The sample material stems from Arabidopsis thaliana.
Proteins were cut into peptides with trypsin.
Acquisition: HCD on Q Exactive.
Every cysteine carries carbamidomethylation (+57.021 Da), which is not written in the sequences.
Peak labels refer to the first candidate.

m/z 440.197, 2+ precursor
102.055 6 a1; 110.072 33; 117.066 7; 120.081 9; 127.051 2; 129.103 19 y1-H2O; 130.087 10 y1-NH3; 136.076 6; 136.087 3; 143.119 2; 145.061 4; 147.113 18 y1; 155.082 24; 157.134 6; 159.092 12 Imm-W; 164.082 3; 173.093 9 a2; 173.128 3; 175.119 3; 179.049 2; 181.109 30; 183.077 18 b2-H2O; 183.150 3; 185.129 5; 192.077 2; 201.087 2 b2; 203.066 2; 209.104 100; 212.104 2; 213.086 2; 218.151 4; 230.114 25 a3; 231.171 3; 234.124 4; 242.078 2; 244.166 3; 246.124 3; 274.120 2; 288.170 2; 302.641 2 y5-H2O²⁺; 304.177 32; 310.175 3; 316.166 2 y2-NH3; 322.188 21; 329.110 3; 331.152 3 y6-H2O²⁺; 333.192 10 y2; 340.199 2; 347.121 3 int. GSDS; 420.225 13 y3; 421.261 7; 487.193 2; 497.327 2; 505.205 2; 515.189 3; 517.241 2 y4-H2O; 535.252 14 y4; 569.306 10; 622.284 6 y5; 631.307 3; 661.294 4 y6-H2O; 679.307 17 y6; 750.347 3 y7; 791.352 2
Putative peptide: EAGSDSWK (0.99)
Mods: none
Molecular formula: C37H54N10O15
Calculated monoisotopic mass: 878.3770 Da
Matched intensity: 35%
Bonds covered: 7 of 7
Precursor neutral mass: 878.379 Da
Residues whose order the peaks leave open: none